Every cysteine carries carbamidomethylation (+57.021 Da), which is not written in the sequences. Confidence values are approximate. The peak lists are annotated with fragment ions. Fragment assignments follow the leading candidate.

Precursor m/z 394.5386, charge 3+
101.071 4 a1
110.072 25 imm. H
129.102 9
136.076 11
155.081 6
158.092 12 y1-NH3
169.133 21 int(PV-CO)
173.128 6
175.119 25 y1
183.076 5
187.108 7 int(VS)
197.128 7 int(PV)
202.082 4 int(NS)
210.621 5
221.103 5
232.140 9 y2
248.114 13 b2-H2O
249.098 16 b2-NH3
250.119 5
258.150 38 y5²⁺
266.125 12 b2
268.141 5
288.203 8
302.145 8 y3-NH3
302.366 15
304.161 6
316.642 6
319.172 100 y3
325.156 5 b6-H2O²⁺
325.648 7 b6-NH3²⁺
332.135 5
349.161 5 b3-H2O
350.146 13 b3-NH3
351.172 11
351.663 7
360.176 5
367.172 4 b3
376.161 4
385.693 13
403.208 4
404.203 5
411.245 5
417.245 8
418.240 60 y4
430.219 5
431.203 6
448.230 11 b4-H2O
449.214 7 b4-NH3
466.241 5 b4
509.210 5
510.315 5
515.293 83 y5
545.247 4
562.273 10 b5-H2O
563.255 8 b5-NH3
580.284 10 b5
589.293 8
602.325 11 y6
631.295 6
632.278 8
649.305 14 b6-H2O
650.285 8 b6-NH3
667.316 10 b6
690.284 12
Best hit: QHTVNSPVSGR, probability 99%
Modified residues: none
Backbone bonds with an ion: 9 of 10
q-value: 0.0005
Neutral mass: 1180.594 Da
Residues the ladder does not order: Q1-H2

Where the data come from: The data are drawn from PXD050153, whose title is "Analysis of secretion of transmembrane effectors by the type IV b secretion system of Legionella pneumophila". Sample source (organism): Legionella pneumophila. The protease used was trypsin. The instrument was Q Exactive, and the fragmentation method was HCD.